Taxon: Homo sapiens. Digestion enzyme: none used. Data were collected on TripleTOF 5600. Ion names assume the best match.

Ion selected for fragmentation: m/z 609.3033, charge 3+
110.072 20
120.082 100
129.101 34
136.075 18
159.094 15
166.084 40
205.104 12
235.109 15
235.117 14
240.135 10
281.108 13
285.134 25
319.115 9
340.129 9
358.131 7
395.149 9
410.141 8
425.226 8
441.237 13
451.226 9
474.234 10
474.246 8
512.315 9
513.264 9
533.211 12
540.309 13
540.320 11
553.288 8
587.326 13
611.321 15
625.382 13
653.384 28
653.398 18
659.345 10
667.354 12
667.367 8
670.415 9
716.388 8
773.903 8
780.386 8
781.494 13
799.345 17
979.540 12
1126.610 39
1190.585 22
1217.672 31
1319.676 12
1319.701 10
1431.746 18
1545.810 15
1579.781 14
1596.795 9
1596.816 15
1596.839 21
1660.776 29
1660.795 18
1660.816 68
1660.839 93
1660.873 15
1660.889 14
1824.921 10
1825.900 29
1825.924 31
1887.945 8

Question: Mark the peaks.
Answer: 120.082 immonium F, 1660.816 b14, 166.084 y1, 1126.610 b9-CH4SO, 1825.900 parent, 653.384 b5, 285.134 b2, 1190.585 b9, 110.072 immonium H, 1431.746 b11, 1596.816 b14-CH4SO, 1545.810 b13, 625.382 a5, 441.237 b3, 281.108 y2, 540.309 b4, 781.494 b6, 513.264 b8-H2O^2, 395.149 y4, 716.388 b11^2, 410.141 int. DFM(ox), 358.131 int. QGGD

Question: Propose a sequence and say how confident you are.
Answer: FHRVIKDFM(ox)IQGGDF (99%)

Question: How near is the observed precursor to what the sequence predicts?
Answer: The calculated m/z comes out at 609.3067, for an error of -5.5 ppm.

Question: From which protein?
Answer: Peptidyl-prolyl cis-trans isomerase H (PPIH, O43447), residues 65 to 79; it is shared, with other genes numbering 1.

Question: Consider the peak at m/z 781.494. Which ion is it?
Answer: Peak at m/z 781.494, assigned b6: the first 6 residues (FHRVIK), charge 1+.

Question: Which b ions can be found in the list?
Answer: b2, b3, b4, b5, b6, b9, b11, b13 and b14.